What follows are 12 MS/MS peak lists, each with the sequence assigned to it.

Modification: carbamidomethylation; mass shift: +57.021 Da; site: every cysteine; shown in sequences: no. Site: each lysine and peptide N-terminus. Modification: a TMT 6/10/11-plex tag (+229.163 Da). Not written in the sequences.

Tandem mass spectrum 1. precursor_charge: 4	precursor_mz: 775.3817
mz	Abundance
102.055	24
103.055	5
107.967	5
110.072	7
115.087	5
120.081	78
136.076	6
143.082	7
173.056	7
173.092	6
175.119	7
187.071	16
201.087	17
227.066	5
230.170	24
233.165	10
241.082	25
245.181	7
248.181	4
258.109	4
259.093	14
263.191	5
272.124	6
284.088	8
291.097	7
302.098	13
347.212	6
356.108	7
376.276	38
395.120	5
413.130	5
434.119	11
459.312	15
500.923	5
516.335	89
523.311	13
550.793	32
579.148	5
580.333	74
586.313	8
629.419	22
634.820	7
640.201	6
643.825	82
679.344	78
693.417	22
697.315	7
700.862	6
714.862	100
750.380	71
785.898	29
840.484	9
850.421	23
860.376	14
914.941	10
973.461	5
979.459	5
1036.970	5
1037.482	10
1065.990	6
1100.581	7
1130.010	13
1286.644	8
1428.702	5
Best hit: LREEEVDADAAAAEEEDGEFLGM[Oxidation]K (90%)
Cleavages seen: 16 of 23
Peak annotations:
- 102.06: E immonium
- 115.09: int AA-CO
- 120.08: F immonium
- 143.08: int AA
- 173.06: int DG
- 173.09: int AE-CO
- 187.07: int DA
- 201.09: int AE
- 230.17: intact tag
- 241.08: int EE-H2O
- 258.11: int ADA
- 259.09: int EE
- 272.12: int AAE
- 302.10: int DAD
- 347.21: y4^2
- 376.28: y1
- 459.31: y2-CH4SO
- 516.34: y3-CH4SO
- 523.31: y2
- 550.79: b7^2
- 580.33: y3
- 586.31: b8^2
- 629.42: y4-CH4SO
- 634.82: b9-H2O^2
- 643.83: b9^2
- 679.34: b10^2
- 693.42: y4
- 714.86: b11^2
- 750.38: b12^2
- 785.90: b13^2
- 840.48: y5
- 850.42: b14^2
- 914.94: b15^2
- 979.46: b16^2
- 1036.97: b17^2
- 1100.58: b7
- 1130.01: b19^2
- 1286.64: b9

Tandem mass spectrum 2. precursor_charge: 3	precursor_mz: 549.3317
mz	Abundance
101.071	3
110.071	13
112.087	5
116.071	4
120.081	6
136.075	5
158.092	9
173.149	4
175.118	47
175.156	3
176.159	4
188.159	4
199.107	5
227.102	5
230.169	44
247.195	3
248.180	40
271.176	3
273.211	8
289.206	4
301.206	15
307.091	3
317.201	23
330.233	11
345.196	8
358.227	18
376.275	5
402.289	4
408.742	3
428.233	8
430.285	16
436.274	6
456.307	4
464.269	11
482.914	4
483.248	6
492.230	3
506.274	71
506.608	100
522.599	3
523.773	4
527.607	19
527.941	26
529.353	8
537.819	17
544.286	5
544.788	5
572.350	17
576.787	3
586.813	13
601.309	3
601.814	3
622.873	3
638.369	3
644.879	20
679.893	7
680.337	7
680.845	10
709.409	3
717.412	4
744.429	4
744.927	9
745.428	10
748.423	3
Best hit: QPFKDLGNLR (98%)
Cleavages seen: 5 of 9
Peak annotations:
- 101.07: Q immonium
- 112.09: R-NH3 immonium
- 120.08: F immonium
- 158.09: y1-NH3
- 175.12: y1
- 230.17: intact tag
- 271.18: y2-NH3
- 330.23: a1
- 358.23: b1
- 537.82: b5^2
- 572.35: y5
- 622.87: b7^2
- 644.88: y9^2
- 679.89: b8^2
- 717.41: int PFKD

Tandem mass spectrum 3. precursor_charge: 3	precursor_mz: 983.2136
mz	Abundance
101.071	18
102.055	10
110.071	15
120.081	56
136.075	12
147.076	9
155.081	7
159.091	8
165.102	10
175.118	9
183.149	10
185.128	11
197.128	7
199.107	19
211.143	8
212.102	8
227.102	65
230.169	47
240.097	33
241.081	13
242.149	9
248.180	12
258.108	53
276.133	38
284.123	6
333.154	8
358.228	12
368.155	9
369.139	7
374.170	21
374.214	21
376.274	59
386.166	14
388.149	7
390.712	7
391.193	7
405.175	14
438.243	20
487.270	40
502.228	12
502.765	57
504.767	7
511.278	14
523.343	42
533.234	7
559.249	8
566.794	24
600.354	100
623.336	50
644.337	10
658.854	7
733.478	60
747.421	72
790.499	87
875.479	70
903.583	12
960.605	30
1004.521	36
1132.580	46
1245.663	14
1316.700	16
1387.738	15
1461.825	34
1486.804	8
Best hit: QEIFQEQLAAVPEFQGLGPLFK (99%)
Cleavages seen: 17 of 21
Peak annotations:
- 101.07: Q immonium
- 102.06: E immonium
- 120.08: F immonium
- 155.08: int GP
- 183.15: int PL-CO
- 185.13: int LA
- 197.13: int VP
- 199.11: int PE-CO
- 211.14: int PL
- 227.10: int PE
- 230.17: intact tag
- 240.10: int QE-H2O
- 242.15: int QL
- 258.11: int QE
- 276.13: int FQ
- 333.15: int FQG
- 358.23: b1
- 368.16: int QEQ-H2O
- 374.17: int PEF
- 376.27: y1
- 386.17: int QEQ
- 405.18: int FQE
- 487.27: b2
- 502.23: int PEFQ
- 523.34: y2
- 533.23: int FQEQ
- 559.25: int PEFQG
- 600.35: b3
- 733.48: y4
- 747.42: b4
- 790.50: y5
- 875.48: b5
- 903.58: y6
- 960.61: y7
- 1004.52: b6
- 1132.58: b7
- 1245.66: b8
- 1316.70: b9
- 1387.74: b10
- 1461.83: y11
- 1486.80: b11

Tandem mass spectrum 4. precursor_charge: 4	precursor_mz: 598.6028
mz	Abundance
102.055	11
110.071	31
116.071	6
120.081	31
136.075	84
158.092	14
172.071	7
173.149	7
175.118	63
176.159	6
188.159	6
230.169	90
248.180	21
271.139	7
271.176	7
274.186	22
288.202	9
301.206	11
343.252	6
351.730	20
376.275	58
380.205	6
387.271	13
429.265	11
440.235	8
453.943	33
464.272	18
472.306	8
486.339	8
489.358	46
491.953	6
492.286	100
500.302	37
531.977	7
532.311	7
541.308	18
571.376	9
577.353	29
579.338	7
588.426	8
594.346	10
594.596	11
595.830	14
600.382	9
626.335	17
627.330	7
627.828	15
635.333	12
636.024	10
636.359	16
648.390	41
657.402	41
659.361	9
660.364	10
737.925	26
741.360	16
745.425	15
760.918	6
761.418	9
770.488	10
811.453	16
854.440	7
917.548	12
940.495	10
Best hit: KDKGQDDFLGNVVLR (99%)
Cleavages seen: 10 of 14
Peak annotations:
- 120.08: F immonium
- 158.09: y1-NH3
- 175.12: y1
- 230.17: intact tag
- 271.14: int GNV
- 271.18: y2-NH3
- 288.20: y2
- 351.73: b2^2
- 387.27: y3
- 453.94: b6^3
- 486.34: y4
- 492.29: b7^3
- 541.31: b8^3
- 594.35: prec-NH3^4
- 594.60: prec-NH3^4 M+1
- 600.38: y5
- 636.02: b11^3
- 636.36: b11^3 M+1
- 657.40: y6
- 737.93: b7^2
- 770.49: y7
- 811.45: b8^2
- 917.55: y8

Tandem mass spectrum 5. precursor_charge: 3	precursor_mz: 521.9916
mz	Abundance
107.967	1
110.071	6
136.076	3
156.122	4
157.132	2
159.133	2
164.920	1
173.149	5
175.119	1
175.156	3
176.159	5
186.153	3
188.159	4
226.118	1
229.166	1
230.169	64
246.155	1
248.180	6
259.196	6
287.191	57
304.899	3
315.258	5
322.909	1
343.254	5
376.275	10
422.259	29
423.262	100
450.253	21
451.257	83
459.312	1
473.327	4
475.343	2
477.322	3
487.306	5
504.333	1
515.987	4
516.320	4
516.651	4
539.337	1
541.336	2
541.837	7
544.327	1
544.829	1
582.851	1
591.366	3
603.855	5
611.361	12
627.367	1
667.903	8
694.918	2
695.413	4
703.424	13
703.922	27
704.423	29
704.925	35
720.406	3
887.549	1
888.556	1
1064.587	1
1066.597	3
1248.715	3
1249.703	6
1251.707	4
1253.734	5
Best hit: IGSKENTK (90%)
Cleavages seen: 7 of 7
Peak annotations:
- 230.17: intact tag
- 315.26: a1
- 343.25: b1
- 376.28: y1
- 459.31: a3
- 477.32: y2
- 487.31: b3
- 515.99: prec-H2O^3
- 516.32: prec-NH3^3
- 516.65: prec-NH3^3 M+1
- 539.34: y5^2
- 544.33: b6^2
- 544.83: b6^2 M+1
- 582.85: y6^2
- 591.37: y3
- 611.36: y7^2
- 720.41: y4

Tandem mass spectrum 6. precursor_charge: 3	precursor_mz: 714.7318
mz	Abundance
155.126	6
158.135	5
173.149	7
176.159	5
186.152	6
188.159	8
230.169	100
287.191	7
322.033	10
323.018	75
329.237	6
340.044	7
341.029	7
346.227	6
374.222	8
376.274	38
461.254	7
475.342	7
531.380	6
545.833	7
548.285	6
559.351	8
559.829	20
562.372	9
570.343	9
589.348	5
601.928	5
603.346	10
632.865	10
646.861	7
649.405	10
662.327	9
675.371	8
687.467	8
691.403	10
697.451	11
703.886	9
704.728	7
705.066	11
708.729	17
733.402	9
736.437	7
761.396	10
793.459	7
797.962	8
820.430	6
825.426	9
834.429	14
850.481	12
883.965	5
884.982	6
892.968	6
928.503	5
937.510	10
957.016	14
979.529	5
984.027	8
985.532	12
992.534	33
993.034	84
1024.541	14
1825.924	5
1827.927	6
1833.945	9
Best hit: GSSSGGVKSSGGSSSVK (99%)
Cleavages seen: 15 of 16
Peak annotations:
- 230.17: intact tag
- 287.19: b1
- 346.23: a2
- 374.22: b2
- 376.27: y1
- 461.25: b3
- 475.34: y2
- 548.29: b4
- 559.83: b8^2
- 562.37: y3
- 589.35: int KSSG
- 603.35: b9^2
- 646.86: b10^2
- 649.41: y4
- 662.33: b6
- 675.37: b11^2
- 691.40: y10^2
- 703.89: b12^2
- 708.73: prec-H2O^3
- 733.40: a7
- 736.44: y5
- 761.40: b7
- 793.46: y6
- 797.96: y13^2
- 825.43: b15-H2O^2
- 834.43: b15^2
- 850.48: y7
- 883.97: b16^2
- 884.98: y15^2
- 928.50: y16^2
- 937.51: y8
- 1024.54: y9

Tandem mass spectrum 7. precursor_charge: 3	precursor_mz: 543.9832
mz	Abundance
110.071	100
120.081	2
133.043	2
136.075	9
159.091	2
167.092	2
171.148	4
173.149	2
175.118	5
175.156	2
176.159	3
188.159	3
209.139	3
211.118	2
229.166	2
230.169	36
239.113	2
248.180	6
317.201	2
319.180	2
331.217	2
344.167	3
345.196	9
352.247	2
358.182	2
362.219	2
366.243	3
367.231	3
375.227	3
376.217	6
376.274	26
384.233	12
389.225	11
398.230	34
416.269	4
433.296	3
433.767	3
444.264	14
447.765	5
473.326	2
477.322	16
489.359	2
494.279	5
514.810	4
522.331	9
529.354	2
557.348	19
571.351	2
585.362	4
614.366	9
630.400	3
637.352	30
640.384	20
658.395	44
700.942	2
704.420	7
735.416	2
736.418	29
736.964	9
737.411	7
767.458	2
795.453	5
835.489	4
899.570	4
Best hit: DVITHVVCTK (99%)
Cleavages seen: 9 of 9
Peak annotations:
- 110.07: H immonium
- 133.04: C(cam) immonium
- 211.12: int TH-CO
- 230.17: intact tag
- 239.11: int TH
- 317.20: a1
- 319.18: y3^2
- 345.20: b1
- 376.27: y1
- 389.23: b5-H2O^2
- 398.23: b5^2
- 416.27: a2
- 444.26: b2
- 447.77: b6^2
- 477.32: y2
- 529.35: a3
- 557.35: b3
- 630.40: a4
- 637.35: y3
- 640.38: b4-H2O
- 658.40: b4
- 736.42: y4
- 767.46: a5
- 795.45: b5
- 835.49: y5

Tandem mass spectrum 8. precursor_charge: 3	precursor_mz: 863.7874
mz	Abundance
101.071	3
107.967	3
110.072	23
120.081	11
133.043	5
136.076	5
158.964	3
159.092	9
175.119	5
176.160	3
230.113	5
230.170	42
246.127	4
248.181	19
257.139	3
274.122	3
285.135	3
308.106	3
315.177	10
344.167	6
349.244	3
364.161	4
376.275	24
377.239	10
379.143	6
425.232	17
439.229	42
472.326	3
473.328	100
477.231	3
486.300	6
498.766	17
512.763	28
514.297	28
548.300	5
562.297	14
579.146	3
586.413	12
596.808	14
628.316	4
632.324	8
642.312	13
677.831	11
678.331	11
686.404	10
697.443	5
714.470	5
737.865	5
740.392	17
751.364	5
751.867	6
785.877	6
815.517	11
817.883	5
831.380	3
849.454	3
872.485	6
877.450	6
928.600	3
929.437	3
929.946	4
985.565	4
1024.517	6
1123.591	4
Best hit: FHPEHFVCAFCLTQLPK (99%)
Cleavages seen: 15 of 16
Peak annotations:
- 101.07: Q immonium
- 110.07: H immonium
- 120.08: F immonium
- 133.04: C(cam) immonium
- 230.11: int TQ
- 230.17: intact tag
- 246.13: int CL-CO
- 257.14: int HF-CO
- 274.12: int CL
- 285.14: int HF
- 308.11: int FC
- 349.24: a1
- 364.16: int HPE
- 376.28: y1
- 377.24: b1
- 379.14: int CAF
- 439.23: b5^2
- 473.33: y2
- 486.30: a2
- 512.76: b6^2
- 514.30: b2
- 562.30: b7^2
- 586.41: y3
- 642.31: b8^2
- 677.83: b9^2
- 678.33: b9^2 M+1
- 697.44: y4-NH3
- 714.47: y4
- 740.39: b4
- 751.36: b10^2
- 751.87: b10^2 M+1
- 815.52: y5
- 831.38: b11^2
- 849.45: a5
- 877.45: b5
- 928.60: y6
- 929.44: b13-H2O^2
- 929.95: b13-H2O^2 M+1
- 1024.52: b6
- 1123.59: b7

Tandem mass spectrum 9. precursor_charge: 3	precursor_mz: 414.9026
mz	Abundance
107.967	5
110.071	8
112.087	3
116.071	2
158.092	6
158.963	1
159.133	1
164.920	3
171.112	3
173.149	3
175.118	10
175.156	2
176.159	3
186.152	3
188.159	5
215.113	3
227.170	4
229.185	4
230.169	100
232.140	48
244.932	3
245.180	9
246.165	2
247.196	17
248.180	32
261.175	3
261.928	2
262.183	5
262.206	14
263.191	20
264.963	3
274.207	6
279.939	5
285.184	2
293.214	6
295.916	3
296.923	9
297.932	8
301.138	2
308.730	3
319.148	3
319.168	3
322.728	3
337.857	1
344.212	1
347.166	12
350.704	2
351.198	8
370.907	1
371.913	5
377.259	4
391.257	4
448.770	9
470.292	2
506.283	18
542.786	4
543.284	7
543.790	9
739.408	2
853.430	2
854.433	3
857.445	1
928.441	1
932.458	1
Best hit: GKHDDGR (99%)
Cleavages seen: 5 of 6
Peak annotations:
- 110.07: H immonium
- 112.09: R-NH3 immonium
- 158.09: y1-NH3
- 175.12: y1
- 215.11: y2-NH3
- 230.17: intact tag
- 232.14: y2
- 322.73: b2^2
- 347.17: y3
- 391.26: b3^2
- 448.77: b4^2
- 506.28: b5^2

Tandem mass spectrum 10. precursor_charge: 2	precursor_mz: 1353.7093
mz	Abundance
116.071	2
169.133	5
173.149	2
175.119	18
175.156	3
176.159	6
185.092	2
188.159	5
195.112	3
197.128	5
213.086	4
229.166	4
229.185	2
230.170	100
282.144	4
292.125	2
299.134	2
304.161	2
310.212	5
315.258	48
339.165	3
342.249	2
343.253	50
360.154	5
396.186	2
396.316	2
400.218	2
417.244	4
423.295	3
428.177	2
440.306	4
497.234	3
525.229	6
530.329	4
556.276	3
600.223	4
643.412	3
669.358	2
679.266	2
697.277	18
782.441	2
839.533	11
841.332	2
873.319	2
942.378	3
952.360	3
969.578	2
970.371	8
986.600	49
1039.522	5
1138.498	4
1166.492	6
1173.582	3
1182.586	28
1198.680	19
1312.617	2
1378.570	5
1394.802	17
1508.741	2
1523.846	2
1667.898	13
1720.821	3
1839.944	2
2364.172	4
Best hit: IPPSGGEGDGSEPVPDFPVLLLER (99%)
Cleavages seen: 14 of 23
Peak annotations:
- 169.13: int PV-CO
- 175.12: y1
- 185.09: int PS
- 195.11: int PP
- 197.13: int PV
- 213.09: int PD
- 230.17: intact tag
- 282.14: int PPS
- 299.13: int PSGG
- 304.16: y2
- 310.21: int PVL
- 315.26: a1
- 339.17: int PPSG
- 343.25: b1
- 360.15: int PDF
- 396.19: int PPSGG
- 400.22: y3-NH3
- 417.24: y3
- 423.30: int PVLL
- 428.18: int PSGGE
- 440.31: b2
- 525.23: int PPSGGE
- 530.33: y4
- 556.28: int PVPDF
- 643.41: y5
- 669.36: int PDFPVL
- 839.53: y7
- 969.58: y8-NH3
- 986.60: y8
- 1039.52: b9
- 1173.58: y23-H2O^2
- 1182.59: y23^2
- 1198.68: y10
- 1312.62: b12
- 1394.80: y12
- 1508.74: b14
- 1523.85: y13
- 1667.90: y15
- 1720.82: b16
- 1839.94: y17
- 2364.17: y23

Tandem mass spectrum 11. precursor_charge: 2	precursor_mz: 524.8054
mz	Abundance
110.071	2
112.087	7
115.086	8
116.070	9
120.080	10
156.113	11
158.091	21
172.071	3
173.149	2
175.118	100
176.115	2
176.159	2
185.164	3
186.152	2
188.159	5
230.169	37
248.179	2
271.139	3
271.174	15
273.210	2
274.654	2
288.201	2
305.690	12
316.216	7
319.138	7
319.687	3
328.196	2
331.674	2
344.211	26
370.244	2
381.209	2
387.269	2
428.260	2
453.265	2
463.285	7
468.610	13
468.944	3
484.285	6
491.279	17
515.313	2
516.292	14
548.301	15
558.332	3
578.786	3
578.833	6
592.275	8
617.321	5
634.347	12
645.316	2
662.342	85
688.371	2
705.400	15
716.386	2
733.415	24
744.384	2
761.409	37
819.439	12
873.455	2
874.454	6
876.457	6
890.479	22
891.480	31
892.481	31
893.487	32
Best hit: NFGNVLR (99%)
Cleavages seen: 6 of 6
Peak annotations:
- 112.09: R-NH3 immonium
- 120.08: F immonium
- 158.09: y1-NH3
- 172.07: int GN
- 175.12: y1
- 230.17: intact tag
- 271.14: int GNV
- 271.17: y2-NH3
- 288.20: y2
- 316.22: a1
- 319.14: int FGN
- 344.21: b1
- 370.24: y3-NH3
- 387.27: y3
- 463.29: a2
- 484.29: y4-NH3
- 491.28: b2
- 516.29: prec-NH3^2
- 548.30: b3
- 558.33: y5
- 634.35: a4
- 645.32: b4-NH3
- 662.34: b4
- 688.37: y6-NH3
- 705.40: y6
- 733.42: a5
- 744.38: b5-NH3
- 761.41: b5

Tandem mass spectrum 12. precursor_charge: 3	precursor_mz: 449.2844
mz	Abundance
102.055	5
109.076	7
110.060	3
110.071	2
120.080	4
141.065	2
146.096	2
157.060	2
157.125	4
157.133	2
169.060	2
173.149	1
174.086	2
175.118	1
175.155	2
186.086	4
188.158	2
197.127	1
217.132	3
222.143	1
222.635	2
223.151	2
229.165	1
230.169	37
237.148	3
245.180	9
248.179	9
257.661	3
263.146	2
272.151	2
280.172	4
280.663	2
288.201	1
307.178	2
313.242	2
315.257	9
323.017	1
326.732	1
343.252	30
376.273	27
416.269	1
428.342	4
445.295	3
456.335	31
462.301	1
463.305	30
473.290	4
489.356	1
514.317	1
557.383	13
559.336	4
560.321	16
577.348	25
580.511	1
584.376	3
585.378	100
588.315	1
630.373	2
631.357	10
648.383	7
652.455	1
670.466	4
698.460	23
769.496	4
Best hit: LLEIANSK (99%)
Cleavages seen: 7 of 7
Peak annotations:
- 102.06: E immonium
- 186.09: int AN
- 223.15: y2-H2O^2
- 230.17: intact tag
- 280.17: y3-H2O^2
- 280.66: y3-NH3^2
- 315.26: a1
- 343.25: b1
- 376.27: y1
- 428.34: a2
- 445.30: y2-H2O
- 456.34: b2
- 463.31: y2
- 557.38: a3
- 559.34: y3-H2O
- 560.32: y3-NH3
- 577.35: y3
- 585.38: b3
- 630.37: y4-H2O
- 631.36: y4-NH3
- 648.38: y4
- 670.47: a4
- 698.46: b4
- 769.50: b5

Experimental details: The material is from Mus musculus. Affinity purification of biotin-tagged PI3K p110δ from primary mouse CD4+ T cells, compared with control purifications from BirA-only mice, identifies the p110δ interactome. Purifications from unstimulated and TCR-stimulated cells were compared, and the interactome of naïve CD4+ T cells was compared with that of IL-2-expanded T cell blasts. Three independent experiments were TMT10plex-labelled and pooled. Conditions of this sample: material: CD4+ T cell blasts; extract: streptavidin affinity purification; mixed: p110δ-AviTag vs control pull-down, unstimulated vs TCR-stimulated. The proteins underwent trypsin digestion. Acquisition details: instrument Q Exactive Plus, fragmentation HCD.